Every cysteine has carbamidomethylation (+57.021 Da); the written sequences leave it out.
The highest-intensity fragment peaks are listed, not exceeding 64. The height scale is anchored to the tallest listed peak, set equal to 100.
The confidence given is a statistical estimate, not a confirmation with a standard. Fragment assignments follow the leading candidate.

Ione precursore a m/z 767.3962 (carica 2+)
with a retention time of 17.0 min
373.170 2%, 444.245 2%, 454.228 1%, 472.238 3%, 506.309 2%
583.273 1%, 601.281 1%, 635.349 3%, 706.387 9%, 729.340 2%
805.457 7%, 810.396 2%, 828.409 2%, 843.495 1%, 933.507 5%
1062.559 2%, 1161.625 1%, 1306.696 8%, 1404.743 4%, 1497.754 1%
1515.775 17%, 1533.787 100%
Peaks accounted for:
mz,ion
506.309,y4
635.349,y5 +E
706.387,y6 +A
805.457,y7 +V
933.507,y8 +Q
1062.559,y9 +E
1161.625,y10 +V
1404.743,y12 +KD
373.170,b3 +EKD
472.238,b4 +V
601.281,b5 +E
729.340,b6 +Q
828.409,b7 +V
454.228,b4-H2O
583.273,b5-H2O
810.396,b7-H2O
444.245,a4
1533.787,prec
Rank 1: EKDVEQVAEFIAR
P(correct): 0.99
PTMs: none | Monoisotopic mass: 1532.7835 Da | Intensity explained: 85% | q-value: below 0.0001 | Source protein: Serine hydroxymethyltransferase (glyA, B2UM06) | Position in protein: 519-531 | Species: Akkermansia muciniphila

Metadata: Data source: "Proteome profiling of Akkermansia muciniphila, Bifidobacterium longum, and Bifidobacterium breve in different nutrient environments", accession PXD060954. Sample from Akkermansia muciniphila ATCC BAA-835. Experimental condition: strain: ATCC BAA-835; treatment: monoculture; medium: BHI base medium; material: cell pellet; time: 24 h. Protease: trypsin. Instrument: timsTOF Pro.